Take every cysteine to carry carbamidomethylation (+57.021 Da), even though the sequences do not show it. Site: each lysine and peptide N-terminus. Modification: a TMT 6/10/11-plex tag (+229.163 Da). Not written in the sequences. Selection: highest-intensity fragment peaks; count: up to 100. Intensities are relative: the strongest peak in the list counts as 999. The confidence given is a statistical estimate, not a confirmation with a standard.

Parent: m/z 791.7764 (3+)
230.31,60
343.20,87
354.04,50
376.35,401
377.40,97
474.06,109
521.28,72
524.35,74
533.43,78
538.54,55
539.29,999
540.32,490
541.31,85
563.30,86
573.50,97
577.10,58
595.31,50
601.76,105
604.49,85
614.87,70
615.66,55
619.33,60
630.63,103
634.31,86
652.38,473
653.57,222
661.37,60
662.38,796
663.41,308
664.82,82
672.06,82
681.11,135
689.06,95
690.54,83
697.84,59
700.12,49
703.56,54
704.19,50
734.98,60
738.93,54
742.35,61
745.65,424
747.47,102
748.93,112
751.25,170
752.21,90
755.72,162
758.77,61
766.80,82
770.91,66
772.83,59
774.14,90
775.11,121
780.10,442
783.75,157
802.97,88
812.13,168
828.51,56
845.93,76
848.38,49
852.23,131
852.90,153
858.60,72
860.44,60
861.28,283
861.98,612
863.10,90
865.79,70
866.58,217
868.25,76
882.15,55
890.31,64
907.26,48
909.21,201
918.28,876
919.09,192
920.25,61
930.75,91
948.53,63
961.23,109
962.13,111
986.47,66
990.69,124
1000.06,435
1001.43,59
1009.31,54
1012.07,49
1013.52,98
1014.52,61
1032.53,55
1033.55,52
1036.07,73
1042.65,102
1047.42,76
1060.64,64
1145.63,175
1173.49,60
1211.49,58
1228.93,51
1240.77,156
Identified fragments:
m/z 376.35: y1
m/z 377.40: y1 M+1
m/z 521.28: y2-H2O
m/z 539.29: y2
m/z 563.30: b3
m/z 573.50: b9++
m/z 601.76: b10++
m/z 614.87: y9++
m/z 630.63: b11++
m/z 634.31: y3-H2O or a4
m/z 652.38: y3
m/z 653.57: y3 M+1
m/z 662.38: b4
m/z 663.41: b4 M+1
m/z 681.11: b12++
m/z 745.65: b13-H2O++
m/z 802.97: b14-H2O++
m/z 812.13: b14++
m/z 860.44: b6
m/z 861.28: b15++
m/z 866.58: y5
m/z 909.21: b16-H2O++
m/z 918.28: b16++
m/z 990.69: b17-H2O++
m/z 1013.52: y6
m/z 1032.53: b8
m/z 1145.63: b9
Call: VSFVPTDGLGGTFDVLYK
Estimated confidence: very strong, 99%
Monoisotopic mass: 2372.3033 Da | Mass error: +1.7 ppm | Cleavages seen: 13 of 17 | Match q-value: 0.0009 | Protein match: Low-density lipoprotein receptor-related protein (PAPYR_7677, A0ABQ8UCE5) | Organism: Paratrimastix pyriformis

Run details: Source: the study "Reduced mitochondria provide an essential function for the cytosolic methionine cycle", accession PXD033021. Sample from Paratrimastix pyriformis. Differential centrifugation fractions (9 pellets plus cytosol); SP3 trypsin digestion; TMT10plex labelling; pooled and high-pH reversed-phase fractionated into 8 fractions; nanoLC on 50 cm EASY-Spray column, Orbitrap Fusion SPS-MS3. Experimental condition: material: cells; tmt channels: differential centrifugation subcellular fractions (LOPIT). enzyme=trypsin. Measured on Orbitrap Fusion (CID). Fragment tolerance: 0.5 m/z.